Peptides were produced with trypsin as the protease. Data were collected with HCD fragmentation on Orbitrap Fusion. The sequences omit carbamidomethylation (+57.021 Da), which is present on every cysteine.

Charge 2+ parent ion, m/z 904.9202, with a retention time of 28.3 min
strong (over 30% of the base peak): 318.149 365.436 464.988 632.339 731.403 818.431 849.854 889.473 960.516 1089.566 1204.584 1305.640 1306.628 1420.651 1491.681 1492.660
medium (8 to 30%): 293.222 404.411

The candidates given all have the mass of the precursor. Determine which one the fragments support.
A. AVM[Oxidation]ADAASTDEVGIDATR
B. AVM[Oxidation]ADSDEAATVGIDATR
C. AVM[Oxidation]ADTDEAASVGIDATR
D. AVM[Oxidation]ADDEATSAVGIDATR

Candidate C, AVM[Oxidation]ADTDEAASVGIDATR. Ion matches (b and y): 6 for A, 6 for B, 11 for C and 7 for D.

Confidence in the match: secure
Peak labels:
889.47 y9
632.34 y6
1491.68 y15
1204.58 y12
1305.64 y13
818.43 y8
1420.65 y14
960.52 y10
731.40 y7
1089.57 y11
318.15 b3